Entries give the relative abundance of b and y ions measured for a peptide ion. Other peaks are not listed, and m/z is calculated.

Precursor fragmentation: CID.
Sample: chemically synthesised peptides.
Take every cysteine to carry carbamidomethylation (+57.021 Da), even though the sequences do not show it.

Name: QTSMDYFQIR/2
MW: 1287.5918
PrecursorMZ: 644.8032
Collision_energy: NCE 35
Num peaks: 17
230.114 11 b2
288.203 30 y2
317.146 2 b3
416.262 61 y3
448.186 3 b4
486.734 7 y7++
530.250 11 y8++
563.213 100 b5
580.774 11 y9++
726.276 66 b6
841.420 58 y6
873.345 5 b7
972.461 11 y7
1001.403 4 b8
1059.493 35 y8
1114.487 6 b9
1160.541 4 y9

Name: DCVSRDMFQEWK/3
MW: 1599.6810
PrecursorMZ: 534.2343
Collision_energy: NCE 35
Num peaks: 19
276.065 13 b2
333.192 5 y2
367.150 1 b6++
369.184 3 y5++
375.133 2 b3
432.671 2 b7++
434.705 1 y6++
462.165 3 b4
492.218 4 y7++
506.205 5 b8++
570.234 3 b9++
590.293 7 y4
613.785 47 y9++
634.755 3 b10++
663.319 100 y10++
727.795 2 b11++
733.293 2 b6
737.362 9 y5
864.334 3 b7

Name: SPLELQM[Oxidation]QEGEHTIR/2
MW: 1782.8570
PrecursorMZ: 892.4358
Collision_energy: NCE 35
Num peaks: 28
288.203 15 y2
389.251 15 y3
421.212 4 y7++
427.219 26 b4
526.310 81 y4
540.303 26 b5
558.759 22 y9++
622.788 4 y10++
655.352 7 y5
668.361 37 b6
679.330 26 y11++
698.314 15 b12++
712.374 100 y6
748.838 7 b13++
800.393 30 y13++
841.416 44 y7
848.920 48 y14++
943.455 7 b8
969.475 33 y8
1072.498 33 b9
1116.510 63 y9
1129.519 11 b10
1244.569 59 y10
1258.562 41 b11
1357.653 37 y11
1395.621 30 b12
1486.695 11 y12
1609.753 22 b14

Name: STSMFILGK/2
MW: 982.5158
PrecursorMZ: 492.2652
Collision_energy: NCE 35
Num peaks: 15
189.087 25 b2
204.134 13 y2
276.119 2 b3
317.218 12 y3
398.225 8 y7++
407.159 4 b4
430.302 10 y4
448.749 4 y8++
554.228 3 b5
577.371 22 y5
667.312 5 b6
708.411 15 y6
780.396 7 b7
795.443 100 y7
837.417 2 b8

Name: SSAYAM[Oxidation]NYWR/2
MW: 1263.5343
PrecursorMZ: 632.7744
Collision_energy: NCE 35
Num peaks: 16
246.108 7 b3
361.198 46 y2
393.174 2 y5++
409.172 11 b4
428.692 6 y6++
480.209 9 b5
510.224 41 y7++
524.262 17 y3
589.258 6 y9++
638.305 16 y4
741.287 5 b7
785.340 50 y5
856.377 100 y6
904.351 15 b8
1019.440 34 y7
1090.430 18 b9

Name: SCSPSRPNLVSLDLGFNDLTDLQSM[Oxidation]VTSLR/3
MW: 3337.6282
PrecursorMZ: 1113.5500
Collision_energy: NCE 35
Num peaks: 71
335.102 5 b3
375.235 21 y3
386.674 1 b7++
405.213 1 y7++
432.155 6 b4
443.695 7 b8++
476.283 30 y4
500.237 3 b9++
519.187 1 b5
549.772 6 b10++
575.351 19 y5
583.298 10 y10++
593.288 10 b11++
633.822 5 y11++
649.830 4 b12++
675.288 13 b6
690.364 9 y12++
707.343 13 b13++
722.387 19 y6
747.877 7 y13++
772.341 3 b7
792.396 17 b15++
804.898 5 y14++
809.419 81 y7
865.930 28 b16++
878.433 20 y15++
886.384 18 b8
906.943 12 y16++
922.952 27 b17++
937.477 49 y8
963.485 26 y17++
980.465 40 b18++
999.468 20 b9
1020.999 36 y18++
1037.007 72 b19++
1050.561 56 y9
1077.541 42 y19++
1087.531 50 b20++
1098.536 100 b10
1145.044 32 b21++
1165.588 47 y10
1170.591 10 y21++
1185.568 22 b11
1201.586 33 b22++
1227.133 15 y22++
1265.616 41 b23++
1266.636 97 y11
1284.155 10 y23++
1298.652 33 b12
1309.132 23 b24++
1332.681 23 y24++
1379.720 24 y12
1382.649 57 b25++
1410.732 10 y25++
1413.679 32 b13
1432.184 46 b26++
1454.248 8 y26++
1482.708 23 b27++
1494.747 29 y13
1502.774 13 y27++
1526.224 7 b28++
1526.763 31 b14
1546.290 10 y28++
1582.766 12 b29++
1583.785 34 b15
1608.790 16 y14
1730.853 3 b16
1755.858 10 y15
1812.880 11 y16
1844.896 2 b17
1925.964 1 y17

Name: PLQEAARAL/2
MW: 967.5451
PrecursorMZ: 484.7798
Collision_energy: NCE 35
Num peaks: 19
203.139 2 y2
211.144 29 b2
251.161 1 y5++
339.203 30 b3
359.240 15 y3
379.711 10 y7++
383.714 28 b7++
419.233 38 b8++
430.277 29 y4
436.253 7 y8++
468.245 19 b4
501.314 38 y5
539.282 11 b5
610.320 6 b6
630.357 61 y6
758.416 100 y7
766.421 4 b7
837.458 3 b8
871.500 10 y8

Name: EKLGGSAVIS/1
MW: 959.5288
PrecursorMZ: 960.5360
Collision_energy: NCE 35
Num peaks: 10
371.229 2 b3
428.250 2 b4
485.272 13 b5
572.304 2 b6
590.314 2 y7
643.341 6 b7
703.398 6 y8
742.409 39 b8
831.493 4 y9
855.493 100 b9

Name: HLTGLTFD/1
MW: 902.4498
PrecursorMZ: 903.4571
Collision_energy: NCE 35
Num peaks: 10
352.198 8 b3
382.161 4 y3
409.219 8 b4
495.245 3 y4
522.303 54 b5
552.266 2 y5
623.351 51 b6
653.314 48 y6
766.398 16 y7
770.420 100 b7